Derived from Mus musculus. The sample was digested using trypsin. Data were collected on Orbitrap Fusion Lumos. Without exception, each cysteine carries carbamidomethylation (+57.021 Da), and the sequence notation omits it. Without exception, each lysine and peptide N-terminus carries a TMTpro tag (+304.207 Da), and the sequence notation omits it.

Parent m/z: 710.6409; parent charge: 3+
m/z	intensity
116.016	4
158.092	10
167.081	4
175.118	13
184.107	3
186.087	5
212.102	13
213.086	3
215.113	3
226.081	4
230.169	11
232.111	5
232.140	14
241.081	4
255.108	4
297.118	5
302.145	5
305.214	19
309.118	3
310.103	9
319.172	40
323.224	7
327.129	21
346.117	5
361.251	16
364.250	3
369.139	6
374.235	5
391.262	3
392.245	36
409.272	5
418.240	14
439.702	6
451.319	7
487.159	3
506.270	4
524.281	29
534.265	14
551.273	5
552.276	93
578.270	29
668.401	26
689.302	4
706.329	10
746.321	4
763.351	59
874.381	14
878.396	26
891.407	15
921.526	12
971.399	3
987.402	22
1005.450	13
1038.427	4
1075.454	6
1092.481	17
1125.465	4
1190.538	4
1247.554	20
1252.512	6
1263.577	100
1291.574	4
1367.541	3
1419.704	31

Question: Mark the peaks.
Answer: y1 175.12, y2 232.14, y3 319.17, y4 418.24, y5 578.27, y6 706.33, y7 763.35, y8 891.41, y9 1005.45, y10 1092.48, y11 1252.51, b1 392.25, b2 552.28, b5 878.40, b6 1038.43, b7 1125.47, y1-NH3 158.09, y2-NH3 215.11, y3-NH3 302.15, y6-NH3 689.30, y7-NH3 746.32, y8-NH3 874.38, y10-NH3 1075.45, b2-H2O 534.27, a1 364.25, a2 524.28, int. PN-CO 184.11, int. QG 186.09, int. PN 212.10, int. PND 327.13, int. GQC 346.12, int. CPND 487.16, cleaved tag 305.21

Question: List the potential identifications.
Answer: SCPNDCSNQGQCVSGR [confident]

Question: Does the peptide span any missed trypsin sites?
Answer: Zero missed sites.